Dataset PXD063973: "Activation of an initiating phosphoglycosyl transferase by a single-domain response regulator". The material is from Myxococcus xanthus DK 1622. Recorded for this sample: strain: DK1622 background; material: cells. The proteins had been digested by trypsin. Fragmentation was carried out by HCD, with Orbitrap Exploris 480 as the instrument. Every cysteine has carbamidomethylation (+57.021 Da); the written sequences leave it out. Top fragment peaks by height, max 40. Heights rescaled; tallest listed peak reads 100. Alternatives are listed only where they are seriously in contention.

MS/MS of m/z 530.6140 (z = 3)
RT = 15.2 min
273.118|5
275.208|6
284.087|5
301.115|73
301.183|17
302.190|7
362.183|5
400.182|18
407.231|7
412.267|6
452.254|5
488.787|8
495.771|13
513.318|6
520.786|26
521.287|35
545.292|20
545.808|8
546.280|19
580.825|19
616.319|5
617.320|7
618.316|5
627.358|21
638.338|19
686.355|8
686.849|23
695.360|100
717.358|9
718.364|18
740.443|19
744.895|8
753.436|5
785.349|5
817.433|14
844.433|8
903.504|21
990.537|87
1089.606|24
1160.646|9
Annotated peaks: 275.208 [y2], 301.115 [int(NDA)], 400.182 [int(VNDA)], 412.267 [y3], 452.254 [y7++], 495.771 [y8++], 513.318 [y4], 580.825 [y10++], 627.358 [y5], 638.338 [y11++], 686.355 [y12-H2O++], 686.849 [y12-NH3++], 695.360 [y12++], 740.443 [y6], 744.895 [y13++], 903.504 [y7], 990.537 [y8], 1089.606 [y9], 1160.646 [y10]
Best candidate: TVNDAVSYINTHKK, probability 99%
Modified residues: none
Formula: C69H112N20O23
Monoisotopic mass: 1588.8209 Da
Mass error: -0.5 ppm
Share of listed intensity explained: 67%
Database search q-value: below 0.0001
Source protein: Acyl carrier protein (acpP, Q1D342)
Location: 67-80
Organism: Myxococcus xanthus
Precursor neutral mass: 1588.820 Da